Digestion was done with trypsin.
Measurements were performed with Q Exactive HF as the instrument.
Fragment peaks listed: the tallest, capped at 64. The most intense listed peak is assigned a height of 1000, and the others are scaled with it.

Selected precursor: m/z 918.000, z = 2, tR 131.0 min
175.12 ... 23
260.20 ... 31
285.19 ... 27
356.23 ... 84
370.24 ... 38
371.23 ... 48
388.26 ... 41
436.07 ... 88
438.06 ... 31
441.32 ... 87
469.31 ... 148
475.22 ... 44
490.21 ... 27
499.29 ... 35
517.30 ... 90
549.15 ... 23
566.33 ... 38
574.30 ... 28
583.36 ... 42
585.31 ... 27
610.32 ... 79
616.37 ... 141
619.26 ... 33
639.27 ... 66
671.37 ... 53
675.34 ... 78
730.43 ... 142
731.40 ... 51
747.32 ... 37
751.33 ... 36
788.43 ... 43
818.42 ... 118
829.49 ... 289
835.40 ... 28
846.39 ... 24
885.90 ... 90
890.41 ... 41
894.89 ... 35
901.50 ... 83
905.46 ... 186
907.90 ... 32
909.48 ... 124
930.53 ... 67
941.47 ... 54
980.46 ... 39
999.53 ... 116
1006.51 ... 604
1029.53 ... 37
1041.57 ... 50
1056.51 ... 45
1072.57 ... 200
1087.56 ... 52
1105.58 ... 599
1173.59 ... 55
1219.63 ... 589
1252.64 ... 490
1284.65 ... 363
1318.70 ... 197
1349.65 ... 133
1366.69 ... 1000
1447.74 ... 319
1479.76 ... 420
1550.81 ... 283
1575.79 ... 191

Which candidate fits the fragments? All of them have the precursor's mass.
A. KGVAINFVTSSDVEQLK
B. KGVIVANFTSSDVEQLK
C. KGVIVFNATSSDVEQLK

Option A.

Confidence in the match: 99%
Peak assignments:
- y2, 260.20
- y3, 388.26
- y4, 517.30
- y5, 616.37
- y6, 731.40
- y7, 818.42
- y8, 905.46
- y9, 1006.51
- y10, 1105.58
- y11, 1252.64
- y12, 1366.69
- y13, 1479.76
- y14, 1550.81
- b3, 285.19
- b4, 356.23
- b5, 469.31
- b6, 583.36
- b7, 730.43
- b8, 829.49
- b9, 930.53
- b12, 1219.63
- b12^2, 610.32
- b13, 1318.70
- b14, 1447.74
- b15, 1575.79
- y3-18, 370.24
- y3-17, 371.23
- y4-18, 499.29
- y10-18, 1087.56
- y12-17, 1349.65
- y12-17^2, 675.34
- b6-17, 566.33
- a5, 441.32
- prec-17^2, 909.48